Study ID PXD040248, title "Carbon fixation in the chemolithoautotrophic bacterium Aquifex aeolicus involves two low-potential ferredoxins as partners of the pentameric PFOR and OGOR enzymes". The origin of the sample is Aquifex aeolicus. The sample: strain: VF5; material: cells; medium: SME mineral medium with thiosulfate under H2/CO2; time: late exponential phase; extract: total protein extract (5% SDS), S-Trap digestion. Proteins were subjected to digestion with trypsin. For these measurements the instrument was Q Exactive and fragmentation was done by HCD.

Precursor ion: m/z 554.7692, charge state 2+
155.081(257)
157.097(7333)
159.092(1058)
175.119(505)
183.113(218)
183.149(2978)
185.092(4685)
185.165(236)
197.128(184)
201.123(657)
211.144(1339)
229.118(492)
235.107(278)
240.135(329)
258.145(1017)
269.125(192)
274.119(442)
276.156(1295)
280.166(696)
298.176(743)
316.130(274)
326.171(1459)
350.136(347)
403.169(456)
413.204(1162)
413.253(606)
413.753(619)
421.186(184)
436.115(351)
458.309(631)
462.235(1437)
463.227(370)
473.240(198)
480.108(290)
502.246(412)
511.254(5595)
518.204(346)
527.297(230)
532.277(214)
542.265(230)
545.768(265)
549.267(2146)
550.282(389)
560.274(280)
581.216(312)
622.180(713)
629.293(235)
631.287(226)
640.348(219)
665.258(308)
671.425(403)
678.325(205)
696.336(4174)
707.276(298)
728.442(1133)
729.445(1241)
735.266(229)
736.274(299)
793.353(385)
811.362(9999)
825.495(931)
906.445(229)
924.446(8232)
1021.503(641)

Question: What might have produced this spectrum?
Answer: SPLDFSWEK
Assignment confidence: 0.99

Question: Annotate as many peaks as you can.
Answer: y2 276.156 | y3 462.235 | y4 549.267 | y5 696.336 | y6 811.362 | y7 924.446 | y8 1021.503 | y8(2+) 511.254 | b2 185.092 | b3 298.176 | b4 413.204 | b5 560.274 | y2-H2O 258.145 | y5-H2O 678.325 | y6-H2O 793.353 | y8-H2O(2+) 502.246 | b3-H2O 280.166 | b5-H2O 542.265 | b6-H2O 629.293 | a2 157.097 | a5 532.277 | p-H2O(2+) 545.768 | int PL-CO 183.149 | int LD-CO 201.123 | int PL 211.144 | int LD 229.118 | int FS 235.107 | int SW 274.119 | int WE 316.130 | int PLD 326.171 | int DFS 350.136 | int FSW 421.186 | int PLDF 473.240 | imm W 159.092